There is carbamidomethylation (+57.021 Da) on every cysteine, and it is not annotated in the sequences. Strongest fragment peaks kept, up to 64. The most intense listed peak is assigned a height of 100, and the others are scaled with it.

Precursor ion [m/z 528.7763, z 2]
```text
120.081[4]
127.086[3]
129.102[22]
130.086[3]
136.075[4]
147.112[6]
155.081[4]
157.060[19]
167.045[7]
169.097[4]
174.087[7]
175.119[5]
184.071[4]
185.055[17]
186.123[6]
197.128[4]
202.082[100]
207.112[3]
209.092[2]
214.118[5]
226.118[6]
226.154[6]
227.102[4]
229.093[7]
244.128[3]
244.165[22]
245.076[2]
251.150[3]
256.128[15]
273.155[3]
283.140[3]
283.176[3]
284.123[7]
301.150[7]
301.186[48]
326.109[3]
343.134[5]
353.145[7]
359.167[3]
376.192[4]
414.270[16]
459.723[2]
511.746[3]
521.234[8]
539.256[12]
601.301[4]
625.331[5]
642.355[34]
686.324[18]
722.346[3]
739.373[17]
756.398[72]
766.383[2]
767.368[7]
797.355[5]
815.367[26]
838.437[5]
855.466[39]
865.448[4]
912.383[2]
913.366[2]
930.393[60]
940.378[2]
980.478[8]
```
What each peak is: y1+ at 147.112; y2+ at 244.165; y3+ at 301.186; y4+ at 414.270; y6+ at 642.355; y7+ at 756.398; y8+ at 855.466; b2+ at 202.082; b3+ at 301.150; y1-H2O+ at 129.102; y1-NH3+ at 130.086; y2-H2O+ at 226.154; y3-H2O+ at 283.176; y6-NH3+ at 625.331; y7-NH3+ at 739.373; y8-NH3+ at 838.437; b2-H2O+ at 184.071; b2-NH3+ at 185.055; b3-H2O+ at 283.140; b3-NH3+ at 284.123; a2+ at 174.087; a3+ at 273.155; internal GP-CO at 127.086; internal GP at 155.081; internal NV-CO at 186.123; internal NV at 214.118; internal NN at 229.093; internal NNN at 343.134
Potential peptides:
* SNVNNNLGPK, 99%
Elemental formula: C43H73N15O16
Bonds covered: 7 of 9
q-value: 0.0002
Protein: Membrane-anchored lipid-binding protein YSP2 (YSP2, Q06681)
Position in protein: 476-485
Species: Saccharomyces cerevisiae
Measured neutral mass: 1055.538 Da
Residues the ladder does not order: S1-N2

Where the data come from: Sample: Saccharomyces cerevisiae. Sample details: strain: BY4742 derivative; material: purified oligosaccharyltransferase complex; genotype: OST3 complex only (ost6 deletion, OST3 overexpression, OST4-1D4 tag); extract: tryptic peptides, EndoH deglycosylated. enzyme=trypsin. These are HCD spectra acquired on Q Exactive.